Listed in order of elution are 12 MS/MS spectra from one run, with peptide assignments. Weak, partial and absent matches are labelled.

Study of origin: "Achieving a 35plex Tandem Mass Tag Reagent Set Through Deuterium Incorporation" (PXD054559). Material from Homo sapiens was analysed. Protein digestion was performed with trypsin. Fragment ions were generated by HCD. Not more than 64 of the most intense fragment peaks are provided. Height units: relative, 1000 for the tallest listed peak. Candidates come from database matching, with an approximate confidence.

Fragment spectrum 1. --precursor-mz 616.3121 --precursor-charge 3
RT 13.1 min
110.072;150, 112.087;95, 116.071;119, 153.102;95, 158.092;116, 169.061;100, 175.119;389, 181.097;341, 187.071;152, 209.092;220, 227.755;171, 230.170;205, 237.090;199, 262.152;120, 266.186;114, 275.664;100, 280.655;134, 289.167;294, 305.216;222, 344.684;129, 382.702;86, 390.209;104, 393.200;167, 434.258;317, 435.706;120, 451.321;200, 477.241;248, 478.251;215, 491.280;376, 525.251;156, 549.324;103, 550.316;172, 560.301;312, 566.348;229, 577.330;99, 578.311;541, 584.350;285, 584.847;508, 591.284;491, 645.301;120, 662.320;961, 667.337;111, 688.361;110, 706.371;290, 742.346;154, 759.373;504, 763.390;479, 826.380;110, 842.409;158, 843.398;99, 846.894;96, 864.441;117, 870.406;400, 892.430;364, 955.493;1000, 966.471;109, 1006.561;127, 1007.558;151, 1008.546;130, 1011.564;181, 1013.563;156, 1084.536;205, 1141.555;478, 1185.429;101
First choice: [TMTpro]-EGSQGELT[Dehydrated]PANSQSR, probability 90%
Formula: C69[13C]7H124N22[15N]2O29 | Backbone bonds with an ion: 14 of 14 | Organism: Homo sapiens
Matched peaks:
R-NH3 immonium: 112.087
int T[Dehydrated]P-CO: 153.102
y1-NH3+: 158.092
int GE-H2O: 169.061
y1+: 175.119
int T[Dehydrated]P: 181.097
int GE: 187.071
y2+: 262.152
tag ion: 305.216
y3+: 390.209
b1+: 434.258
y4+: 477.241
y9++: 478.251
b2+: 491.280
a3+: 550.316
b3-H2O+: 560.301
b3+: 578.311
y5+: 591.284
y6-NH3+: 645.301
y6+: 662.320
b4-H2O+: 688.361
b4+: 706.371
y7-NH3+: 742.346
y7+: 759.373
b5+: 763.390
y8+: 842.409
a6+: 864.441
b6+: 892.430
y9+: 955.493
y10+: 1084.536
y11+: 1141.555

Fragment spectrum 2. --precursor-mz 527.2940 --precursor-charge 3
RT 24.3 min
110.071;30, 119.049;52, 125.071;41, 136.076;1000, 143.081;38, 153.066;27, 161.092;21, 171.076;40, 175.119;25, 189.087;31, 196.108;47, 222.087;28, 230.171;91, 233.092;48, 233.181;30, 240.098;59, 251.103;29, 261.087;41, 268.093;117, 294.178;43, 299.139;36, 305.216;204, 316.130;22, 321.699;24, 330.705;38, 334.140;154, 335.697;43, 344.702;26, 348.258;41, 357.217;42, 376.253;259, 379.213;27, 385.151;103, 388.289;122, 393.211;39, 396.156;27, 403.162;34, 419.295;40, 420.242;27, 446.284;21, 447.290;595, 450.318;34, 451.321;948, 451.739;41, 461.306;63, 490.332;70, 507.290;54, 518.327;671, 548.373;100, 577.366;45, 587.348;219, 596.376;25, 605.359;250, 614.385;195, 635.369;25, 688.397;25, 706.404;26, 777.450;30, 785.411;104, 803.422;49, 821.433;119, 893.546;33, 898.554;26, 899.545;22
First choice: no peptide assigned

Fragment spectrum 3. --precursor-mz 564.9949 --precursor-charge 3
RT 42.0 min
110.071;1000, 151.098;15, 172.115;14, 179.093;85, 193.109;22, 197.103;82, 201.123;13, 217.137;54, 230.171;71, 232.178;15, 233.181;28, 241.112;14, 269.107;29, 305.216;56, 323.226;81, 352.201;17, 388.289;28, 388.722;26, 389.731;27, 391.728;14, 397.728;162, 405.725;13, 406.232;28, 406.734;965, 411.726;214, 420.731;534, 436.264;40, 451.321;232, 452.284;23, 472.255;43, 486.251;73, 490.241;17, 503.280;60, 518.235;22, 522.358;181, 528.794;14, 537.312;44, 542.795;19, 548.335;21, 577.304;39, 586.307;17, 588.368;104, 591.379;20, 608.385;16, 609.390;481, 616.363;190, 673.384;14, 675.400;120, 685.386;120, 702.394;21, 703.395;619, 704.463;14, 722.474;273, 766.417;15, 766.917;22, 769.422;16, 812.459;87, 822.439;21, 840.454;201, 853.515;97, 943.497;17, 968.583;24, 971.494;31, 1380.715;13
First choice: [TMTpro]-Q[Ammonia-loss]SLSHMLSAK[TMTpro], probability 70%; alternatively none of these, probability 30%
Matched peaks:
H immonium: 110.071
int SL: 201.123
int HM-CO: 241.112
int HM: 269.107
tag ion: 305.216
b5-H2O++: 411.726
b5++: 420.731
y1+: 451.321
b6++: 486.251
b2+: 503.280
y2+: 522.358
b7++: 542.795
b8-H2O++: 577.304
b8++: 586.307
a3+: 588.368
y3-H2O+: 591.379
y3+: 609.390
b3+: 616.363
a4+: 675.400
b4-H2O+: 685.386
b4+: 703.395
y4-H2O+: 704.463
y4+: 722.474
a5+: 812.459
b5-H2O+: 822.439
b5+: 840.454
y5+: 853.515
a6+: 943.497
b6+: 971.494

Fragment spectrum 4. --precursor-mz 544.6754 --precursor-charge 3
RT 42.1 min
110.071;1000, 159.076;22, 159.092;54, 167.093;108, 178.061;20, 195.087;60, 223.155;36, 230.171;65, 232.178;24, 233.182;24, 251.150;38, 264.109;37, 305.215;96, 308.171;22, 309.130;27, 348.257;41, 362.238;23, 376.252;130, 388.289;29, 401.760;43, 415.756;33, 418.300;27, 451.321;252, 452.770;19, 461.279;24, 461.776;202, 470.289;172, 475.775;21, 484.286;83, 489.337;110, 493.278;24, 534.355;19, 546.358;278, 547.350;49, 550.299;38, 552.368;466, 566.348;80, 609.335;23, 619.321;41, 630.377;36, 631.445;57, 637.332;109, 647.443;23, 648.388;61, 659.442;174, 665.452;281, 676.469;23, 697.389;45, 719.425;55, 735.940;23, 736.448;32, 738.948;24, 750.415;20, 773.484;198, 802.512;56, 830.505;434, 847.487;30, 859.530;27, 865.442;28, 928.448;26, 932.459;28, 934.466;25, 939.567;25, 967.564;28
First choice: [TMTpro]-ALGLNGHLTK[TMTpro], probability 99%
Formula: C61[13C]14H128N16[15N]4O19 | Backbone bonds with an ion: 9 of 9 | Organism: Homo sapiens
Matched peaks:
H immonium: 110.071
int GH-CO: 167.093
int GH: 195.087
int HL-CO: 223.155
int HL: 251.150
tag ion: 305.215
int GHL: 308.171
int NGH: 309.130
a1+: 348.257
b1+: 376.252
y4++: 401.760
y1+: 451.321
b7-NH3++: 475.775
b7++: 484.286
b2+: 489.337
y2-H2O+: 534.355
b3+: 546.358
y2+: 552.368
a4+: 631.445
y3-H2O+: 647.443
b4+: 659.442
y3+: 665.452
b5+: 773.484
y4+: 802.512
b6+: 830.505
y5+: 859.530
a7+: 939.567
b7+: 967.564

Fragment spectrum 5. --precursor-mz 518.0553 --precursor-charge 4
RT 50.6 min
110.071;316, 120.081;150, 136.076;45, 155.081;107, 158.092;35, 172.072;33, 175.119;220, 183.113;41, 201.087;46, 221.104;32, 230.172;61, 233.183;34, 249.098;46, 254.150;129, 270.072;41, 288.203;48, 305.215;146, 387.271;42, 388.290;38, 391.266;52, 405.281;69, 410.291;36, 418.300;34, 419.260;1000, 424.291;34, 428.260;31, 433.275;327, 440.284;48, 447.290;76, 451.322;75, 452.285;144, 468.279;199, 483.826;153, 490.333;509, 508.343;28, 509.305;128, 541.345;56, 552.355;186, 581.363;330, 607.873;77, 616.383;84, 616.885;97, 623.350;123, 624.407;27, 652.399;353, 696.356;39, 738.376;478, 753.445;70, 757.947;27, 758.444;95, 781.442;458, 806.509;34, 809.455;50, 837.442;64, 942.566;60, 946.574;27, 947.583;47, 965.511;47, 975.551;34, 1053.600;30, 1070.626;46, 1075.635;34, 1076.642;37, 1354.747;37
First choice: [TMTpro]-FGNDVQHFK[TMTpro]VLR at M+1, probability 99%
Formula: C83[13C]14H152N22[15N]4O23 | Backbone bonds with an ion: 11 of 11 | Organism: Homo sapiens
Matched peaks:
H immonium: 110.071
F immonium: 120.081
y1-NH3+: 158.092
y1+: 175.119
y2+: 288.203
tag ion: 305.215
y3+: 387.271
y4++: 410.291
a1+: 424.291
b1+: 452.285
y5++: 483.826
b2+: 509.305
y6++: 552.355
y7-NH3++: 607.873
y7++: 616.383
y7++ 13C: 616.885
b3+: 623.350
b4+: 738.376
a5+: 809.455
b5+: 837.442
b6+: 965.511

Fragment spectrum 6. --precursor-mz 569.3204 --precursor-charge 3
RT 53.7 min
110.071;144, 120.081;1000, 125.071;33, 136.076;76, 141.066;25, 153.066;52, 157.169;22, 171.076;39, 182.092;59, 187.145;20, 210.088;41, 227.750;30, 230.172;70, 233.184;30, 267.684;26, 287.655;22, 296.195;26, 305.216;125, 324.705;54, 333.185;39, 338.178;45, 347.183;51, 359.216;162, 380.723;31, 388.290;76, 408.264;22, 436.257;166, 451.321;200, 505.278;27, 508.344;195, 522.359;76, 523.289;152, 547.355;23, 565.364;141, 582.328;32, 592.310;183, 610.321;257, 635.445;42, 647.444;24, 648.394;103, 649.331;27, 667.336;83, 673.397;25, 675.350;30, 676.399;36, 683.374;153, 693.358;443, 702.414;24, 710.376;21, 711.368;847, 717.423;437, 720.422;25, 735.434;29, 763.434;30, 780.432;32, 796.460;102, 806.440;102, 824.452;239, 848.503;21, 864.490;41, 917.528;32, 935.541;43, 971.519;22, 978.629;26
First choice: [TMTpro]-MSSTIFST[Dehydrated]GGK[TMTpro], probability 85%; alternatively none of these, probability 15%
Formula: C63[13C]14H126N14[15N]4O22S | Backbone bonds with an ion: 10 of 10 | Organism: Homo sapiens
Matched peaks:
F immonium: 120.081
int T[Dehydrated]G: 141.066
int ST[Dehydrated]-H2O: 153.066
int ST[Dehydrated]: 171.076
tag ion: 305.216
y4++: 324.705
y5-H2O++: 359.216
a1+: 408.264
b1+: 436.257
y1+: 451.321
b2-H2O+: 505.278
y2+: 508.344
b2+: 523.289
y3-H2O+: 547.355
y3+: 565.364
a3+: 582.328
b3-H2O+: 592.310
b3+: 610.321
a4+: 683.374
b4-H2O+: 693.358
b4+: 711.368
y5-H2O+: 717.423
y5+: 735.434
a5+: 796.460
b5-H2O+: 806.440
b5+: 824.452
y6-H2O+: 864.490
b6+: 971.519

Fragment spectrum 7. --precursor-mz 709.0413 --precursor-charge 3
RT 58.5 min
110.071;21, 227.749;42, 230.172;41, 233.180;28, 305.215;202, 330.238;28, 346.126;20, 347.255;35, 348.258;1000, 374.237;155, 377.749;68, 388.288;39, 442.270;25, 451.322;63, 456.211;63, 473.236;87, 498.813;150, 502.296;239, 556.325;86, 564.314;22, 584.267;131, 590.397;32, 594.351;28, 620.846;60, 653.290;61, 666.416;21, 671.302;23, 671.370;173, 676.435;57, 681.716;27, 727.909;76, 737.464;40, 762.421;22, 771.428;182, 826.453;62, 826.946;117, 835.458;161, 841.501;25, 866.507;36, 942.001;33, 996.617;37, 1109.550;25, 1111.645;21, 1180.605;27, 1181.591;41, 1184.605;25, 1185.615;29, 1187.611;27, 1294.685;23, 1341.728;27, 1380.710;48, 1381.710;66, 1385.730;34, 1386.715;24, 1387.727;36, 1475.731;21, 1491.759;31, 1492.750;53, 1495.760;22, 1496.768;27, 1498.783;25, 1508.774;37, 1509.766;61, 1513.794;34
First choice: [TMTpro]-C[Trioxidation]QSLTEDLEFRK[TMTpro], probability 90%
Formula: C78[13C]14H151N19[15N]4O31S | Backbone bonds with an ion: 10 of 11 | Organism: Homo sapiens
Matched peaks:
tag ion: 305.215
int TED: 346.126
y3++: 377.749
y4++: 442.270
y1+: 451.322
b1+: 456.211
y5++: 498.813
y6++: 556.325
b2+: 584.267
y2-NH3+: 590.397
y7++: 620.846
b3-H2O+: 653.290
b3+: 671.302
y8++: 671.370
y9++: 727.909
y3-NH3+: 737.464
y10-H2O++: 762.421
y10++: 771.428
y11-H2O++: 826.453
y11-NH3++: 826.946
y11++: 835.458
y4-NH3+: 866.507
y5+: 996.617
y6+: 1111.645
y8+: 1341.728

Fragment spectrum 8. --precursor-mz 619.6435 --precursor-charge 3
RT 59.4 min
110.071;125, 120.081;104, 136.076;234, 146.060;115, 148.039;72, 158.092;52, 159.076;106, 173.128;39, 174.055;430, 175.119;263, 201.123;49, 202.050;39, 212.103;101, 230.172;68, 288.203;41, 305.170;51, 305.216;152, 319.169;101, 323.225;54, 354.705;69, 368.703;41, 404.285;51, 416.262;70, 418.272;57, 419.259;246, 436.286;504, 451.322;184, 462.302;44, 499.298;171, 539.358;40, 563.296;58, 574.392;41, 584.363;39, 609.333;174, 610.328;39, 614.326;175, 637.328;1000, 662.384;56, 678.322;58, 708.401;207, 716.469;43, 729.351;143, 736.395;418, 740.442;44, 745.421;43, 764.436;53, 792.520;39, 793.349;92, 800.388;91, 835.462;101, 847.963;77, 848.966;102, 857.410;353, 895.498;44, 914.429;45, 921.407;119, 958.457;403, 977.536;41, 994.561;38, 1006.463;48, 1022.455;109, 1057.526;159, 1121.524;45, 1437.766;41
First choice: [TMTpro]-NW[Dioxidation]VVTGADDM[Oxidation]QIR, probability 90%
Formula: C72[13C]7H126N20[15N]2O27S | Backbone bonds with an ion: 11 of 12 | Organism: Homo sapiens
Matched peaks:
y1-NH3+: 158.092
y1+: 175.119
y2+: 288.203
tag ion: 305.216
y3+: 416.262
b1+: 419.259
y4-CH4SO+: 499.298
y4+: 563.296
a2+: 609.333
y5-CH4SO+: 614.326
b2+: 637.328
y5+: 678.322
a3+: 708.401
y6-CH4SO+: 729.351
b3+: 736.395
y6+: 793.349
y7-CH4SO+: 800.388
b4+: 835.462
y8-CH4SO+: 857.410
y8+: 921.407
y9-CH4SO+: 958.457
y9+: 1022.455
y10-CH4SO+: 1057.526
y10+: 1121.524

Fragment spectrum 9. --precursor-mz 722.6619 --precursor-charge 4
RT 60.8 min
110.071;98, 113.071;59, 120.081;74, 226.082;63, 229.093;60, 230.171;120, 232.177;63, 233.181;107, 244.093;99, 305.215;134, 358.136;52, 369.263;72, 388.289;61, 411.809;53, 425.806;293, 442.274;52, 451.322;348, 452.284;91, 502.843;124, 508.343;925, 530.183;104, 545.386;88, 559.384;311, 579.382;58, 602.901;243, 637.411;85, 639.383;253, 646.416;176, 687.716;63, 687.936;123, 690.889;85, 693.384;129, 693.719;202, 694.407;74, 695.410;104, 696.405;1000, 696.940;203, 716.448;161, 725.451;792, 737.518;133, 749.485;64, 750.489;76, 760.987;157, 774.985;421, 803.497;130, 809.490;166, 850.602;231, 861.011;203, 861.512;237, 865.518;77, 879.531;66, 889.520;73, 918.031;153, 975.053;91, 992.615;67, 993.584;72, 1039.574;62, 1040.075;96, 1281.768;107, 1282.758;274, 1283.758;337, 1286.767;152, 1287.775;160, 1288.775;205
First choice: [TMTpro]-K[TMTpro]IPGISSTGVGDGGNELGMGK[TMTpro] at M+1, probability 99%
Formula: C106[13C]21H215N27[15N]6O39S | Backbone bonds with an ion: 19 of 20 | Organism: Homo sapiens
Matched peaks:
int NE-H2O: 226.082
int GGN: 229.093
int NE: 244.093
tag ion: 305.215
int GGNE: 358.136
b1++: 369.263
b2++: 425.806
y1+: 451.322
b4++: 502.843
y2+: 508.343
b5++: 559.384
b6++: 602.901
b7-H2O++: 637.411
y3+: 639.383
b7++: 646.416
b8-H2O++: 687.936
y4+: 696.405
b8++: 696.940
b9-H2O++: 716.448
b9++: 725.451
b1+: 737.518
b10++: 774.985
b11++: 803.497
y5+: 809.490
b2+: 850.602
b12++: 861.011
b12++ 13C: 861.512
b13++: 889.520
b14++: 918.031
b15++: 975.053
b16++: 1039.574
b16++ 13C: 1040.075

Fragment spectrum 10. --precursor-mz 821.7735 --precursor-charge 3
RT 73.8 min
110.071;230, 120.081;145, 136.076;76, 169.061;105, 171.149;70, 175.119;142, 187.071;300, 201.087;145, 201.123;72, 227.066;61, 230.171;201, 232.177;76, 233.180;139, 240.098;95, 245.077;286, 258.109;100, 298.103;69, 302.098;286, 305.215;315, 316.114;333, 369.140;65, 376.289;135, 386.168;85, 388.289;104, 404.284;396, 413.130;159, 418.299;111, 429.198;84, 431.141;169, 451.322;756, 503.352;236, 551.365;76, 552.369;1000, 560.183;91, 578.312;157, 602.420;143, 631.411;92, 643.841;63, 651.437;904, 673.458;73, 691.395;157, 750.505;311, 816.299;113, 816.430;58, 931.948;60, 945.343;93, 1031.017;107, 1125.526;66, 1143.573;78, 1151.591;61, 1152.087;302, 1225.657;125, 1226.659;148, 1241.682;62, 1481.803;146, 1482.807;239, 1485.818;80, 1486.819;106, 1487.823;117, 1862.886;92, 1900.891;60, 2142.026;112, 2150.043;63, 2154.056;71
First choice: [TMTpro]-VVVAENFDEIVNNENK[TMTpro] and a sodium ion in place of a proton (+21.982 Da), position not fixed by the fragments, probability 40%; alternatively none of these, probability 60%
Matched peaks:
F immonium: 120.081
tag ion: 305.215
a1+: 376.289
b1+: 404.284
y1+: 451.322
b2+: 503.352
b3+: 602.420
b4+: 673.458

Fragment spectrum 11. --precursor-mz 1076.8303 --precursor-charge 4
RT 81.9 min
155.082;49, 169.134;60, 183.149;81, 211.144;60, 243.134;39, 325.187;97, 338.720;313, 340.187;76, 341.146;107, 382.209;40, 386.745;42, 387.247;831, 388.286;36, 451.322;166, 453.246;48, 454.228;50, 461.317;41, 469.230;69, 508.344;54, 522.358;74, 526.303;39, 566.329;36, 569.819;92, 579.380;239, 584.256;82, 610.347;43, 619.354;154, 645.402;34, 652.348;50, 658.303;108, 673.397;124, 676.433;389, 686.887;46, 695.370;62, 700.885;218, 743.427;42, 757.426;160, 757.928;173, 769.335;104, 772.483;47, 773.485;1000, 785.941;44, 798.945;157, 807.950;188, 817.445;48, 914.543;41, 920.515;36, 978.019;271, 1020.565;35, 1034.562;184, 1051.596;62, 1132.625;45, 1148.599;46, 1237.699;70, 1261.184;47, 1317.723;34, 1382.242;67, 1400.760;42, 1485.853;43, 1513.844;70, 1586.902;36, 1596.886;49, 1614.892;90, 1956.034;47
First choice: [TMTpro]-RPDQIHSVYITPGADLPVQGALEPLEEDGQPPGAK[TMTpro] at M+1, probability 50%; alternatively [TMTpro]-RPDQIHSVYITPGADLPVQ[Deamidated]GALEPLEEDGQPPGAK[TMTpro], probability 45%
Deamidation and a 13C precursor both add about 1 Da.
Organism: Homo sapiens
Matched peaks (top candidate):
int PG: 155.082
int LP-CO: 183.149
int LP: 211.144
int LE: 243.134
int PVQ: 325.187
y4++: 338.720
int LEP: 340.187
int PDQ: 341.146
int PVQG: 382.209
y5++: 387.247
y1+: 451.322
int PVQGA: 453.246
int PDQI: 454.228
b1+: 461.317
int EPLE: 469.230
y2+: 522.358
b6++: 526.303
int PVQGAL: 566.329
b7++: 569.819
y3+: 579.380
int PLEED: 584.256
b8-H2O++: 610.347
b8++: 619.354
a3+: 645.402
b15+++: 652.348
b3+: 673.397
y4+: 676.433
b9++: 700.885
b10++: 757.426
b10++ 13C: 757.928
y5+: 773.485
b11-H2O++: 798.945
b11++: 807.950
b5+: 914.543
b14++: 920.515
b15++: 978.019
b16++: 1034.562
b6+: 1051.596
b18++: 1132.625
b8+: 1237.699
b9+: 1400.760
a10+: 1485.853
b10+: 1513.844
a11+: 1586.902
b11-H2O+: 1596.886
b11+: 1614.892

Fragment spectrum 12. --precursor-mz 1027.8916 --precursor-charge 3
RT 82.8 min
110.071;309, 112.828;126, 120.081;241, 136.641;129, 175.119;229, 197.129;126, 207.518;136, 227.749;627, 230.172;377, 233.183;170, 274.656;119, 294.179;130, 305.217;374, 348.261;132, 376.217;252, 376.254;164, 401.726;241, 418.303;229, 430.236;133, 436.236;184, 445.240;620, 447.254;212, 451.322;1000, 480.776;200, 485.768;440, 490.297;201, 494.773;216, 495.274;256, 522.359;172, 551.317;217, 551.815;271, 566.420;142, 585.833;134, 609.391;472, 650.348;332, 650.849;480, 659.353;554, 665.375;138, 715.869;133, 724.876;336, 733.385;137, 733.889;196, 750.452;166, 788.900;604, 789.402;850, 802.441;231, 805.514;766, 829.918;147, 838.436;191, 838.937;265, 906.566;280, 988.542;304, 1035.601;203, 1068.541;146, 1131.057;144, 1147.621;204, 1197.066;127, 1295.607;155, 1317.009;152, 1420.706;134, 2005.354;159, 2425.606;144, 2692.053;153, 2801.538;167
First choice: [TMTpro]-SSVSHSVLSEMQVIEQETPVSAK[TMTpro] at M+1, probability 98%
Formula: C120[13C]14H224N30[15N]4O45S | Backbone bonds with an ion: 15 of 22 | Organism: Homo sapiens
Matched peaks:
H immonium: 110.071
int PV: 197.129
tag ion: 305.217
b5++: 401.726
b6-H2O++: 436.236
b6++: 445.240
y1+: 451.322
b7-H2O++: 485.768
b7++: 494.773
b7++ 13C: 495.274
y2+: 522.359
b8++: 551.317
b8++ 13C: 551.815
b9-H2O++: 585.833
y3+: 609.391
b10-H2O++: 650.348
b10-H2O++ 13C: 650.849
b10++: 659.353
b4+: 665.375
b11-H2O++: 715.869
b11++: 724.876
b12++: 788.900
b12++ 13C: 789.402
b5+: 802.441
y5+: 805.514
b13-NH3++: 829.918
b13++: 838.436
b13++ 13C: 838.937
y6+: 906.566
b7+: 988.542
y7+: 1035.601